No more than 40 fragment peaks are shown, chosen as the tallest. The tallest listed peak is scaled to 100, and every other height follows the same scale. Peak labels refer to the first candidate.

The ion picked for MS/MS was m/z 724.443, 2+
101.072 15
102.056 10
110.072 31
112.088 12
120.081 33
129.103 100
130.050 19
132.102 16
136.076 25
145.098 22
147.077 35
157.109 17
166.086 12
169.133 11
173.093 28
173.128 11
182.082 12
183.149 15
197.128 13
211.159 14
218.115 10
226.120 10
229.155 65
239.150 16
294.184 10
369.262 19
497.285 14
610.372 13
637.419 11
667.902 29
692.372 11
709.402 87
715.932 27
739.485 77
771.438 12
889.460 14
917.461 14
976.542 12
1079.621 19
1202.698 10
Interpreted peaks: 132.102: y1 +L | 229.155: y2 +P | 739.485: y6 | 1079.621: y10 | 369.262: b3 +RVL | 709.402: b7 | 497.285: b9^2 +QR | 610.372: b11^2 +LL | 239.150: b2-17 | 692.372: b7-17 | 976.542: b9-17 | 1202.698: b11-17 | 715.932: parent-17^2 | 226.120: int. PAG | 101.072: immonium Q | 112.088: immonium R-17
Best match: RVLPAGDQRLLPL
Conf.: very likely
Close rivals: nothing close
Modified residues: none
Formula: C65H114N20O17
Theoretical neutral mass: 1446.8671 Da
Backbone bonds with an ion: 5 of 12
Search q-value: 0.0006
Protein: Plastocyanin-like domain-containing protein (NITMOv2_3660, A0A0K2GHG0)
Residues: 1578-1590
Taxon: Nitrospira moscoviensis

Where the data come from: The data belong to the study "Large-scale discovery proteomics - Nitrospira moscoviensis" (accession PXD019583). Sample organism: Nitrospira moscoviensis. Sample conditions: strain: M-1; genome: NZ_CP011801.1; material: cells; medium: NOB mineral salts medium with nitrite; setting: membrane bioreactor, steady state; extract: membrane protein fraction (DDM solubilised). For digestion, chymotrypsin was used. Instrument | Q Exactive.